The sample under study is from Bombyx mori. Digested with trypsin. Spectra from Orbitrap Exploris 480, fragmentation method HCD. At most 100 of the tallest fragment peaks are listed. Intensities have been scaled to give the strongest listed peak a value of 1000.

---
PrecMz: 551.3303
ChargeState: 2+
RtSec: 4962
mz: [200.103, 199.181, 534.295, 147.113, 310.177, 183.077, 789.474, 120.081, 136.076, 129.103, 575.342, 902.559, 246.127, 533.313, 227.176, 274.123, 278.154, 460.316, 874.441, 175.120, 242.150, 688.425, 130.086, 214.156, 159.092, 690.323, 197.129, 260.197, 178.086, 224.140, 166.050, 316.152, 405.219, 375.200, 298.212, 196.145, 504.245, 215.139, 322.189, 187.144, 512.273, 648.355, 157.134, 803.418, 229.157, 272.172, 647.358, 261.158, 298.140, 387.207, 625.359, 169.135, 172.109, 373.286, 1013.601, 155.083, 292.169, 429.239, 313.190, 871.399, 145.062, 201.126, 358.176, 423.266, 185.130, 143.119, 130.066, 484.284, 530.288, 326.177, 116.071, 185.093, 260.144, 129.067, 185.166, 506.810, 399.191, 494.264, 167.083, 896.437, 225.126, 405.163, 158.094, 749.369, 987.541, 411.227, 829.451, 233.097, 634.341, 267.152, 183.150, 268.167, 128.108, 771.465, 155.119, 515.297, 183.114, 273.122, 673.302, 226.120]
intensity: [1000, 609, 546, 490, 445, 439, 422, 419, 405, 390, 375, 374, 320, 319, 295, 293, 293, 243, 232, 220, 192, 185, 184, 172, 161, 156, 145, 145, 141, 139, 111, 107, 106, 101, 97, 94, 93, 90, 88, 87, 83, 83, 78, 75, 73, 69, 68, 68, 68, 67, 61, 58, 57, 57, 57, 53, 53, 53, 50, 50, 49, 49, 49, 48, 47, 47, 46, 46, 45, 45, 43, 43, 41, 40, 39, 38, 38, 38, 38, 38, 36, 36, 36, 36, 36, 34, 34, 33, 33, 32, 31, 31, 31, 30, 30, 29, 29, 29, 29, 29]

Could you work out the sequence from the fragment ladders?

Taking the precursor at m/z 551.3303 with its charge of 2+, we get a neutral mass of 1100.646 Da.

y ladder, read from the C-terminal end, beginning with water plus a proton (19.018):
y1 147.113: +128.095 = K
y2 260.197: +113.084 = L/I
y3 373.286: +113.089 = L/I
y4 460.316: +87.030 = S
y5 575.342: +115.026 = a mass that would fit D
y6 688.425: +113.083 = L/I
y7 789.474: +101.049 = T
y8 902.559: +113.085 = L/I
Interval from the last y ion to the full peptide (MH+): 199.09 = a gap, perhaps A + Q

b series, read from the N-terminus, starting from a proton (1.007):
b2 200.103: +199.096 = a gap, perhaps A + Q
b3 313.190: +113.087 = L/I

That gives [gap 199.096]LTL[gap 115.026]SLLK; these steps do not settle the rest. Leu and Ile weigh the same, so both are written L.

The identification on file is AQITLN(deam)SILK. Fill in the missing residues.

199.096 Da is AQ, whose residues add up to 199.096.
115.026 Da is N(deam), whose residues add up to 115.027.
The peptide's calculated mass is 1100.644 Da.

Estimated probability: 0.99
Peak identities:
b2: 200.103
y1: 147.113
b2-NH3: 183.077
y7: 789.474
y1-H2O: 129.103
y5: 575.342
y8: 902.559
y4: 460.316
y6: 688.425
y1-NH3: 130.086
y2: 260.197
int. LN(deam)S: 316.152
int. LN(deam)S-H2O: 298.140
a2: 172.109
y3: 373.286
int. LN(deam)SI: 429.239
b3: 313.190
y9-H2O++: 506.810
y7-H2O: 771.465